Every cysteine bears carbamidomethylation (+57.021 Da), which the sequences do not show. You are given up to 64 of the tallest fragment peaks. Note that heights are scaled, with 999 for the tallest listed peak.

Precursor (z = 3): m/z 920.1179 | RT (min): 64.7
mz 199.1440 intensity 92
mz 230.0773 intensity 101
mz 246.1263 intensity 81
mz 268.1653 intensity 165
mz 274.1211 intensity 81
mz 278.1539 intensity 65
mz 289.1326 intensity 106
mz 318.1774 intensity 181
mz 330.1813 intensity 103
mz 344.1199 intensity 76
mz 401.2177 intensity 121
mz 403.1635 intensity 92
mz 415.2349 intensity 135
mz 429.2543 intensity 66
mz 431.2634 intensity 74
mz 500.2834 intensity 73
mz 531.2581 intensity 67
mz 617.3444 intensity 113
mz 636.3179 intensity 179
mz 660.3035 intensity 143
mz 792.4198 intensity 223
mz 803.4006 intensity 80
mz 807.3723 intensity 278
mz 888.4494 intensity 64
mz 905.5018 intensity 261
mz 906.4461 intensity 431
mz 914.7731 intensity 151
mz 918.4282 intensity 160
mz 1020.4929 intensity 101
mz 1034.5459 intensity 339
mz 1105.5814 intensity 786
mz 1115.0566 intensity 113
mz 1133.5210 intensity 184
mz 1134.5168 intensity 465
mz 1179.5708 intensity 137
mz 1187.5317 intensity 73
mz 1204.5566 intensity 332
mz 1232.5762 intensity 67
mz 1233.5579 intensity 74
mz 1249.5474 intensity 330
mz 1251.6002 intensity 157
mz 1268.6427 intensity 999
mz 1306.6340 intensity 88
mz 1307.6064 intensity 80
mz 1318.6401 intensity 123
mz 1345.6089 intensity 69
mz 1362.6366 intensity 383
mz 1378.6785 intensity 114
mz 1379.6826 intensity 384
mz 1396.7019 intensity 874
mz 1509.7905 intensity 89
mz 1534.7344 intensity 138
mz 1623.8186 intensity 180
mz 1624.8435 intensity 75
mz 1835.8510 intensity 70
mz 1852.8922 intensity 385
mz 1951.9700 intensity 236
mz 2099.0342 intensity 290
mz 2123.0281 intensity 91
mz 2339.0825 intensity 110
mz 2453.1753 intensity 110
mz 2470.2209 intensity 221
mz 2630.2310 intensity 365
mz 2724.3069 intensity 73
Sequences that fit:
* KCLEEFVNDNIQYAEIRPNFMK	very strong
Modifications: only the fixed ones; Elemental formula: C122H188N32O37S2; Calculated monoisotopic mass: 2757.3255 Da; Cleavages seen: 18 of 21; Protein's organism: Sordaria macrospora; Observed mass: 2757.332 Da
Annotated peaks:
* 1268.6427 = y10
* 1396.7019 = y11
* 1105.5814 = y9
* 906.4461 = b7
* 1852.8922 = y15
* 1379.6826 = y11-NH3
* 1362.6366 = b11
* 2630.2310 = y21
* 1034.5459 = y8
* 1249.5474 = b10
* 2099.0342 = y17
* 807.3723 = b6
* 905.5018 = y7
* 1951.9700 = y16
* 792.4198 = y6
* 2470.2209 = y20
* 1623.8186 = y13
* 636.3179 = y5
* 918.4282 = b15-H2O++
* 660.3035 = b5
* 1378.6785 = y11-H2O
* 2453.1753 = y20-NH3
* 289.1326 = b2
* 1020.4929 = b8
* 230.0773 = internal-ND
* 403.1635 = internal-CLE
* 2123.0281 = b17
* 1509.7905 = y12
* 1306.6340 = b21++
* 246.1263 = internal-CL-CO
* 274.1211 = internal-CL
* 344.1199 = internal-NDN
* 1835.8510 = b15-H2O
* 1345.6089 = b11-NH3
* 531.2581 = b4
* 1232.5762 = b20-NH3++
* 278.1539 = y2

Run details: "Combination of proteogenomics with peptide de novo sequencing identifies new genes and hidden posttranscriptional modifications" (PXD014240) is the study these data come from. Species sampled: Sordaria macrospora. Sample conditions: strain: R19027 (wild type); genotype: wild type; genome: PRJNA391581; material: mycelium; time: 7 days; medium: BMM liquid medium; method: trypsin digestion, pH 8. The proteins underwent trypsin digestion.